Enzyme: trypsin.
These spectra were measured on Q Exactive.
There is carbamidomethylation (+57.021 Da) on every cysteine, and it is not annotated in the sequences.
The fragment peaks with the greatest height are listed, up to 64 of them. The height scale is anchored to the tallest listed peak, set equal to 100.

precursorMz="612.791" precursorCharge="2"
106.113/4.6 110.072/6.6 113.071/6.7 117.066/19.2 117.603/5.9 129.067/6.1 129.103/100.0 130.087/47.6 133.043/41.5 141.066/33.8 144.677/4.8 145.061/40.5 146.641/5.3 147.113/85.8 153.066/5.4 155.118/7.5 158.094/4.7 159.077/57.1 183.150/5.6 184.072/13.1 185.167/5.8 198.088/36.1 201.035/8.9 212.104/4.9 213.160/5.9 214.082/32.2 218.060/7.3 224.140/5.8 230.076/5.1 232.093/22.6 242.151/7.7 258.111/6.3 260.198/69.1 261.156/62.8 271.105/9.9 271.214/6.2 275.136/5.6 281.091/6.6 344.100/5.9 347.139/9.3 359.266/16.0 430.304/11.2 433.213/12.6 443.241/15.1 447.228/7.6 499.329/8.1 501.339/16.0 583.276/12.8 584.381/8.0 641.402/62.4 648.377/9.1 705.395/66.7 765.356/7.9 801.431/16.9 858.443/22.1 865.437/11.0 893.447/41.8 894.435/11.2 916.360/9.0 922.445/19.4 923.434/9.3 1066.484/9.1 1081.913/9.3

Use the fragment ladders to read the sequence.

With m/z 612.791 and charge 2+, the precursor has a neutral mass of 1223.567 Da.

y ladder (C-terminus first), start = water + proton (19.018):
y1 147.113: +128.095 = K
y2 260.198: +113.085 = L/I
y3 359.266: +99.068 = V
y4 430.304: +71.038 = A
y5 501.339: +71.035 = A
y6 648.377: +147.038 = M(+15.99)
y7 705.395: +57.018 = G
y8 865.437: +160.042 = C(+57.02)
y9 922.445: +57.008 = G
Between the last y ion and the whole peptide (MH+): 302.13 = a stretch that the mass alone does not identify

From these steps alone: <gap 302.13>GCGM[Oxidation]AAVLK. I and L are not distinguished.

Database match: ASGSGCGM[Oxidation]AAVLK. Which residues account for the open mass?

ASGS weighs 302.123, for the gap of 302.13.
Its calculated mass is 1223.564 Da, and the precursor gives 1223.567.

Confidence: secure
What each peak is: 117.07 internal SG-CO, 129.10 y1-H2O, 130.09 y1-NH3, 133.04 imm. C(cam), 141.07 b2-H2O, 145.06 internal SG, 147.11 y1, 159.08 b2, 185.17 internal VL-CO, 198.09 b3-H2O, 213.16 internal VL, 214.08 internal SGS-H2O, 218.06 internal GC, 232.09 internal SGS, 242.15 internal AAV, 260.20 y2, 347.14 internal GM[Oxidation]AA, 359.27 y3, 430.30 y4, 433.21 y8^2, 501.34 y5, 584.38 y6-CH4SO, 641.40 y7-CH4SO, 648.38 y6, 705.40 y7, 801.43 y8-CH4SO, 865.44 y8, 922.45 y9